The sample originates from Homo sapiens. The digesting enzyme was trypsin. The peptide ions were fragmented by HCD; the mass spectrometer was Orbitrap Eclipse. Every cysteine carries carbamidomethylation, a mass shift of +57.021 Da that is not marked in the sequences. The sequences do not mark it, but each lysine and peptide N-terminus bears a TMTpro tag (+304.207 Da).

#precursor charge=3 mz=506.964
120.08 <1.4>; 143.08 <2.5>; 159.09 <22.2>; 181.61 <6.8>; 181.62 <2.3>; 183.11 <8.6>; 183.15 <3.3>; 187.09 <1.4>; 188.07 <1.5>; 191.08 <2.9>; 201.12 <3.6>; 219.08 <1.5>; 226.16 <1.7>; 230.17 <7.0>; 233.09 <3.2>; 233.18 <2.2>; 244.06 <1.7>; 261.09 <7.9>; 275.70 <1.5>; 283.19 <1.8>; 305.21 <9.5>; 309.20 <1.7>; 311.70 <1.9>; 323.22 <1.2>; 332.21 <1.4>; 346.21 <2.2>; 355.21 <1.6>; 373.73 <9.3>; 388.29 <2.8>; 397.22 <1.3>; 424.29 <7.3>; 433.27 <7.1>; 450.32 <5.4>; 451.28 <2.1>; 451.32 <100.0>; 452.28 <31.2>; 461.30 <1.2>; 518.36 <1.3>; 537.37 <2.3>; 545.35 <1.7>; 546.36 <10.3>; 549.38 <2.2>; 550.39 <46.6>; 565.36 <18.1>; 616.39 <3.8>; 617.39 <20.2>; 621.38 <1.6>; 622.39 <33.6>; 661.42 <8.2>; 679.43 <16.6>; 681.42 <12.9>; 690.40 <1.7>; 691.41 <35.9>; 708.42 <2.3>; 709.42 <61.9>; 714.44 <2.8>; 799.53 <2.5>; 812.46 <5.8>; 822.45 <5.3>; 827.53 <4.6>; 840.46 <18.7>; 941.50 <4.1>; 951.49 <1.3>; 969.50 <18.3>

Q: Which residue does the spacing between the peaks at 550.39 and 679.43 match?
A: Observed 129.04, residue mass 129.04, matched to glutamate (E).

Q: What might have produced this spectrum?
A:
#1 FLGSMEVK, secure

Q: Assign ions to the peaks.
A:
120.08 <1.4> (F immonium); 143.08 <2.5> (n/a); 159.09 <22.2> (n/a); 181.61 <6.8> (n/a); 181.62 <2.3> (n/a); 183.11 <8.6> (n/a); 183.15 <3.3> (n/a); 187.09 <1.4> (n/a); 188.07 <1.5> (n/a); 191.08 <2.9> (SM-28 internal); 201.12 <3.6> (n/a); 219.08 <1.5> (SM internal); 226.16 <1.7> (y1^2); 230.17 <7.0> (n/a); 233.09 <3.2> (ME-28 internal); 233.18 <2.2> (n/a); 244.06 <1.7> (n/a); 261.09 <7.9> (ME internal); 275.70 <1.5> (y2^2); 283.19 <1.8> (n/a); 305.21 <9.5> (intact tag); 309.20 <1.7> (n/a); 311.70 <1.9> (n/a); 323.22 <1.2> (n/a); 332.21 <1.4> (n/a); 346.21 <2.2> (n/a); 355.21 <1.6> (n/a); 373.73 <9.3> (n/a); 388.29 <2.8> (n/a); 397.22 <1.3> (y4-17^2); 424.29 <7.3> (a1); 433.27 <7.1> (n/a); 450.32 <5.4> (n/a); 451.28 <2.1> (n/a); 451.32 <100.0> (y1); 452.28 <31.2> (b1); 461.30 <1.2> (n/a); 518.36 <1.3> (n/a); 537.37 <2.3> (a2); 545.35 <1.7> (n/a); 546.36 <10.3> (n/a); 549.38 <2.2> (n/a); 550.39 <46.6> (y2); 565.36 <18.1> (b2); 616.39 <3.8> (n/a); 617.39 <20.2> (n/a); 621.38 <1.6> (n/a); 622.39 <33.6> (b3); 661.42 <8.2> (y3-18); 679.43 <16.6> (y3); 681.42 <12.9> (a4); 690.40 <1.7> (n/a); 691.41 <35.9> (b4-18); 708.42 <2.3> (n/a); 709.42 <61.9> (b4); 714.44 <2.8> (n/a); 799.53 <2.5> (n/a); 812.46 <5.8> (a5); 822.45 <5.3> (b5-18); 827.53 <4.6> (n/a); 840.46 <18.7> (b5); 941.50 <4.1> (a6); 951.49 <1.3> (b6-18); 969.50 <18.3> (b6)

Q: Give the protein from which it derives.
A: DCC-interacting protein 13-alpha (APPL1, Q9UKG1), residues 506 to 513.